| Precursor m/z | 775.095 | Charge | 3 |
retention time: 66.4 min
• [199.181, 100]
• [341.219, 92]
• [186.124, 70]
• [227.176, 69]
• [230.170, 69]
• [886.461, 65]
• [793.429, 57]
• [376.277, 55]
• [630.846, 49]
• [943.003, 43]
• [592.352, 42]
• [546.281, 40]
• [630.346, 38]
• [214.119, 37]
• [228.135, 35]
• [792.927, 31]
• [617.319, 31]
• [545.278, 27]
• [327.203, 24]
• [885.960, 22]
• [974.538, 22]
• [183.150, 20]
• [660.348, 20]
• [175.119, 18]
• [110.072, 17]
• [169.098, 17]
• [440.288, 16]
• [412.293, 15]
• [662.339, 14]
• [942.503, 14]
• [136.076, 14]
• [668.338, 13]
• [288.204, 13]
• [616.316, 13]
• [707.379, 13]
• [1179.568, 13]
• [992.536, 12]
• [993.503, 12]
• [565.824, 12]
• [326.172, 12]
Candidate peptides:
* IINVIGEPIDERGPIDTDK(+229.16) [near certain]
Mods: a TMT 6/10/11-plex tag on K19
Formula: C99[13C]4H172N25[15N]O34
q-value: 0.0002
Source protein: ATP synthase subunit beta, mitochondrial (ATPsynbeta, Q05825)
Stretches of unproven order: G6-E7, P8-D10, G13-I15, T17-D18
Labelled peaks: 186.124 int(NV-CO), 199.181 a(2), 214.119 int(NV), 227.176 b(2), 228.135 int(IN), 230.170 tag ion, 326.172 int(PID), 327.203 int(INV), 341.219 b(3), 376.277 y(1), 412.293 a(4), 440.288 b(4), 565.824 y(8)^2, 592.352 y(3), 630.346 y(9)^2, 630.846 y(9)^2 M+1, 668.338 int(PIDERG), 707.379 y(4), 792.927 y(12)^2, 793.429 y(12)^2 M+1, 885.960 y(14)^2, 942.503 y(15)^2, 974.538 y(7)

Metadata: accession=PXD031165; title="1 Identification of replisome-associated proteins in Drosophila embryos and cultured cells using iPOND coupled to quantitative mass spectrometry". The sample material stems from Drosophila melanogaster. Recorded for this sample: extract: iPOND streptavidin pull-down of EdU-labelled nascent chromatin; multiplexed conditions: EdU pulse and thymidine chase replicates. The enzyme used for digestion was trypsin. Ion dissociation was performed by HCD.